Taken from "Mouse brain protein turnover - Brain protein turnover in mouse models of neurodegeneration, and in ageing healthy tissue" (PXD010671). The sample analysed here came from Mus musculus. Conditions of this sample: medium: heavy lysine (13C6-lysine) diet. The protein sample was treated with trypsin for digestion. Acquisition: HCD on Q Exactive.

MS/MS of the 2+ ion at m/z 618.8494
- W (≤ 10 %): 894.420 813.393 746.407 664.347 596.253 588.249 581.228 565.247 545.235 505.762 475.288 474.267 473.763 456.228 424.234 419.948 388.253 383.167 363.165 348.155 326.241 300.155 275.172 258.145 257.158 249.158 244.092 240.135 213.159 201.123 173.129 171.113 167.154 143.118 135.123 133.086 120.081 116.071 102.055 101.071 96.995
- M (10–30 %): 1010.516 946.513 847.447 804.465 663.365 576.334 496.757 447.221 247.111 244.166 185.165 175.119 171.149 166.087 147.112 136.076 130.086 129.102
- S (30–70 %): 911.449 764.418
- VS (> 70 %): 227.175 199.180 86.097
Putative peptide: LLVM[Oxidation]TSTSLQK, 99%
Elemental formula: C53H97N13O18S
Error: +3.8 ppm
Bonds covered: 9 of 10
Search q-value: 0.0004
Stretches of unproven order: none
Fragment matches: 147.112 -> y1+, 275.172 -> y2+, 388.253 -> y3+, 475.288 -> y4+, 576.334 -> y5+, 663.365 -> y6+, 764.418 -> y7+, 911.449 -> y8+, 456.228 -> y8++, 1010.516 -> y9+, 505.762 -> y9++, 227.175 -> b2+, 326.241 -> b3+, 129.102 -> y1-H2O+, 130.086 -> y1-NH3+, 258.145 -> y2-NH3+, 746.407 -> y7-H2O+, 847.447 -> y8-CH4SO+, 894.420 -> y8-NH3+, 447.221 -> y8-H2O++, 946.513 -> y9-CH4SO+, 473.763 -> y9-CH4SO++, 496.757 -> y9-H2O++, 199.180 -> a2+, 173.129 -> int(SL-CO), 185.165 -> int(LV-CO), 201.123 -> int(SL), 213.159 -> int(LV), 247.111 -> int(VM[Oxidation]), 86.097 -> Imm-L/I, 101.071 -> Imm-Q, 474.267 -> y9-CH4SO++ 13C